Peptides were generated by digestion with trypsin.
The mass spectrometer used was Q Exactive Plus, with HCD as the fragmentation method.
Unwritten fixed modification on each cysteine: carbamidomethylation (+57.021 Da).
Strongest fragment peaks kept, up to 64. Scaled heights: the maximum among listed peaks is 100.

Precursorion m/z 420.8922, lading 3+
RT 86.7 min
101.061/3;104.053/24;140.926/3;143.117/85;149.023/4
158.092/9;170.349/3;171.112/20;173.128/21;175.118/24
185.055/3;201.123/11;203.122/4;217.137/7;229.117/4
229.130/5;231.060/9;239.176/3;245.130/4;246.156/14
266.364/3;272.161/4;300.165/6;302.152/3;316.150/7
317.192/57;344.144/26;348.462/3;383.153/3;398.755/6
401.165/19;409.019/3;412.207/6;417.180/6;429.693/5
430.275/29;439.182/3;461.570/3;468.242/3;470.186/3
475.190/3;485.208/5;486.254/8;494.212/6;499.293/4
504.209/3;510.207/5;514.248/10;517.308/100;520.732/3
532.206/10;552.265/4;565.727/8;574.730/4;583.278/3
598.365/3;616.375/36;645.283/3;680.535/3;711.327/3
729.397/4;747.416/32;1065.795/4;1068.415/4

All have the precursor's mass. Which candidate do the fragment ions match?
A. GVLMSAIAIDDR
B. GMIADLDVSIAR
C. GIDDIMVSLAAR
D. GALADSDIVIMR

Option C: GIDDIMVSLAAR. Matched fragment ions of the b and y series: 1 for A, 3 for B, 11 for C and 1 for D.

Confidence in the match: almost certain, 99%
Labelled peaks:
ion	m/z
imm M	104.053
a2	143.117
y1-NH3	158.092
b2	171.112
int(SL-CO)	173.128
y1	175.118
int(SL)	201.123
int(IM-CO)	217.137
int(ID)	229.117
y2-NH3	229.130
int(DD)	231.060
int(IM)	245.130
y2	246.156
int(SLA)	272.161
y3-NH3	300.165
y3	317.192
int(IDD)	344.144
b4-H2O	383.153
b4	401.165
y4	430.275
a5	486.254
y5-H2O	499.293
b5	514.248
y5	517.308
y6-H2O	598.365
y6	616.375
b6	645.283
y7	747.416